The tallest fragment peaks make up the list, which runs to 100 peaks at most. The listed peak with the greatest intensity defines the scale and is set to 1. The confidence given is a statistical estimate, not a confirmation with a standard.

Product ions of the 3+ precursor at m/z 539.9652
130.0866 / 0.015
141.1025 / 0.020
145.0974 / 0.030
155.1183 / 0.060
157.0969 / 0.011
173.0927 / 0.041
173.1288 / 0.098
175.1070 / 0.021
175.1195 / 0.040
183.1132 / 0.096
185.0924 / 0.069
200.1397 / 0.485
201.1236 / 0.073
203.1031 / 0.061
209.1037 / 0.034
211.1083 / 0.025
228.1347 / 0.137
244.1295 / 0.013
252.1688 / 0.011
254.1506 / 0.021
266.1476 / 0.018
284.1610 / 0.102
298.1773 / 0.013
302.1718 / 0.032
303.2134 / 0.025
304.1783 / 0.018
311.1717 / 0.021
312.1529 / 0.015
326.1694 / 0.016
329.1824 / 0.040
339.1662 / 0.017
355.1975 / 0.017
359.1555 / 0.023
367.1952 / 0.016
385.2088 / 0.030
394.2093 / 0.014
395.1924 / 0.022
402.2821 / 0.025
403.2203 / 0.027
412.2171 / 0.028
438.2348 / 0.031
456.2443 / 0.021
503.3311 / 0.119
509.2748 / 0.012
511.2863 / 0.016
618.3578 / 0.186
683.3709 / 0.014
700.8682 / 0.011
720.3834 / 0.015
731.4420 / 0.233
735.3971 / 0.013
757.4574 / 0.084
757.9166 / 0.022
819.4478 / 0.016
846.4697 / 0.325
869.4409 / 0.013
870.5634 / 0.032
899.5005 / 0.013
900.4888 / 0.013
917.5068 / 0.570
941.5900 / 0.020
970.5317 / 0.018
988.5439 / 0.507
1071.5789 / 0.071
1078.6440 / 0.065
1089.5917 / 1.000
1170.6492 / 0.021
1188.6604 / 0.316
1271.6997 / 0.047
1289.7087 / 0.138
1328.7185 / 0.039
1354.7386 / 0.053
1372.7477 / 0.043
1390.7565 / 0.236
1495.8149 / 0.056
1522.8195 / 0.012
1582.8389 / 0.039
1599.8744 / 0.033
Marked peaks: internal TA-CO 145.0974 | internal TA 173.0927 | internal TV-CO 173.1288 | internal TT-CO 175.1070 | y1 175.1195 | internal TV-H2O 183.1132 | internal TT-H2O 185.0924 | a2 200.1397 | internal TV 201.1236 | internal TT 203.1031 | b2-NH3 211.1083 | b2 228.1347 | internal TAA 244.1295 | y4++ 252.1688 | internal TTV-H2O 284.1610 | internal TTV 302.1718 | y2 303.2134 | b3-H2O 311.1717 | b3-NH3 312.1529 | b3 329.1824 | internal TAAD 359.1555 | y3 402.2821 | internal TTVT 403.2203 | b4-H2O 412.2171 | y4 503.3311 | b5-H2O 511.2863 | y5 618.3578 | b7-H2O 683.3709 | y6 731.4420 | y7 846.4697 | b9-H2O 869.4409 | y8-H2O 899.5005 | y8-NH3 900.4888 | y8 917.5068 | y9-H2O 970.5317 | y9 988.5439 | y10-H2O 1071.5789 | y10 1089.5917 | y11-H2O 1170.6492 | y11 1188.6604 | y12-H2O 1271.6997 | y12 1289.7087 | y13-H2O 1372.7477 | y13 1390.7565
Best hit: NLTTVTAADLDTVKR (secure)
Modified residues: none; Molecular formula: C68H120N20O25; Monoisotopic mass: 1616.8733 Da; Share of listed intensity explained: 86%; Backbone bonds with an ion: 13 of 14; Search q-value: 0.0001; Precursor neutral mass: 1616.874 Da; Order not fixed by the main ion series: N1-L2

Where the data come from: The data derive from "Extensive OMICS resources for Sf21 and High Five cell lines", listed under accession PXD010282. Species in the dataset: Spodoptera frugiperda and Trichoplusia ni. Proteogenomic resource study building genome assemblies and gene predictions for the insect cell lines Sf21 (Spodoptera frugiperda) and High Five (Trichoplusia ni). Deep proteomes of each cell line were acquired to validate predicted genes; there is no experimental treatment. Recorded for this sample: strain: High Five; material: cells; extract: tryptic peptides, high pH reversed-phase prefractionated; method: MaxQuant Andromeda peak list, HCD FTMS. The peptides come from proteins digested with trypsin. Fragment peaks have been charge-reduced to 1+ wherever their charge could be determined.